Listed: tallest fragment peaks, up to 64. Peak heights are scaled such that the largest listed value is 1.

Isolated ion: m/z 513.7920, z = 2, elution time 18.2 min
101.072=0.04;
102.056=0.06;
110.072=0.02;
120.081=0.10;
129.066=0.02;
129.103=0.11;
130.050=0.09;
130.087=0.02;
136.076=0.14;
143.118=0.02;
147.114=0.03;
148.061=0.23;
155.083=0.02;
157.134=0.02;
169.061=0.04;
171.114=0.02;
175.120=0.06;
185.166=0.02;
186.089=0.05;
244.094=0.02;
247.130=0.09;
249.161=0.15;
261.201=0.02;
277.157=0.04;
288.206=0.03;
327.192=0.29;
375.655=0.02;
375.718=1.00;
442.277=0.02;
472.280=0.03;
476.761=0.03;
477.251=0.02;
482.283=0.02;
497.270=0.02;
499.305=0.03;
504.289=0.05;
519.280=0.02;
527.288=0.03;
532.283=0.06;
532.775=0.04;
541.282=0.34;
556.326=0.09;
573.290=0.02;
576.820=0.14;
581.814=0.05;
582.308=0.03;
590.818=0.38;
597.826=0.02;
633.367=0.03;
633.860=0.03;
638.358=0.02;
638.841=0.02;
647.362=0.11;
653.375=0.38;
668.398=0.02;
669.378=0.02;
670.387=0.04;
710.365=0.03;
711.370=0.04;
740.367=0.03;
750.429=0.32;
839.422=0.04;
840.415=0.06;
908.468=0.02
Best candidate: YLPPGGPGIR (almost certain)
Modified residues: none
Elemental formula: C48H75N13O12
Monoisotopic mass: 1025.5658 Da
Mass error: +3.5 ppm
Intensity explained: 48%
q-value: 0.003
Interpreted peaks: immonium Y 136.076; int. GI-CO 143.118; int. PG 155.083; int. GI 171.114; y1 175.120; a2 249.161; b2 277.157; y2 288.206; y7^2 327.192; y8^2 375.718; y4 442.277; y5 499.305; y6 556.326; y7 653.375; y8 750.429

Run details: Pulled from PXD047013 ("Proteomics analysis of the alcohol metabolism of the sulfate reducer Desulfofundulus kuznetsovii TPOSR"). Material from Desulfofundulus sp. TPOSR was analysed. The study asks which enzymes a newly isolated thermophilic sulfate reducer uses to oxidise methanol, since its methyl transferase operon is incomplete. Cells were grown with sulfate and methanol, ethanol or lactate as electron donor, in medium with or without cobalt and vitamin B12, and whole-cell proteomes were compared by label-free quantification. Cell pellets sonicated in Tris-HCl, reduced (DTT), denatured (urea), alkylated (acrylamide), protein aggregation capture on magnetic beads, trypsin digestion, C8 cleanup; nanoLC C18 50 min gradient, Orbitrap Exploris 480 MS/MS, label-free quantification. Recorded for this sample: strain: TPOSR (DSM 110707); genome: GCF_011393055.1; material: cells; time: mid-exponential phase. The peptides result from digestion with trypsin. Setup: Orbitrap Exploris 480, HCD.